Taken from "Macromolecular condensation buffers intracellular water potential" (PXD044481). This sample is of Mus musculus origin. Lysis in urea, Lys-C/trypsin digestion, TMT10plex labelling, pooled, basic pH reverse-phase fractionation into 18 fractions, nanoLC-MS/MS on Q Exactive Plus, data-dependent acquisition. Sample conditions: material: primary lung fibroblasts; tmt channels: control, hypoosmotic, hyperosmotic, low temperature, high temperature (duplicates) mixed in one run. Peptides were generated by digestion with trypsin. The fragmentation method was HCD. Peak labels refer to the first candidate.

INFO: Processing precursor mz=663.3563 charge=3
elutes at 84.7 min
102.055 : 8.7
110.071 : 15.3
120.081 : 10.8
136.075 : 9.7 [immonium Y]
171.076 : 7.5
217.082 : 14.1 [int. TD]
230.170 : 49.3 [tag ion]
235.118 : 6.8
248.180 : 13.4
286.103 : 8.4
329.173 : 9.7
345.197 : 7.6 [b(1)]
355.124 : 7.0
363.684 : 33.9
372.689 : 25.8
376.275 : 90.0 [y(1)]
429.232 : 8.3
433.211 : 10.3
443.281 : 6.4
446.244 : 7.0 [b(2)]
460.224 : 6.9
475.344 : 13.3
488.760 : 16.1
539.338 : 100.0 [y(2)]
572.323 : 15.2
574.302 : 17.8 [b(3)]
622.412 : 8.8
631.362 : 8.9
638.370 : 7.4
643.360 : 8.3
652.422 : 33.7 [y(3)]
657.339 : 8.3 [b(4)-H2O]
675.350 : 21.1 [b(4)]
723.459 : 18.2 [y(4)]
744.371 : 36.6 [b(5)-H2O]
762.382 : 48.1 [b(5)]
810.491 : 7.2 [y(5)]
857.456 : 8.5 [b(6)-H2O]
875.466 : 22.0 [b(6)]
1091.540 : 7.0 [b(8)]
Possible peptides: {"(+229.16)-DTQTSITDSSAIYK(+229.16)": "99%"}
Chemical formula: C80[13C]8H144N18[15N]2O31
Monoisotopic mass: 1987.0515 Da
Error: -2.2 ppm
Cleavages seen: 12 of 13
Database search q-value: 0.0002
Protein: Signal recognition particle receptor subunit beta (Srprb, P47758)
Species: Mus musculus
Residues the ladder does not order: T7-D8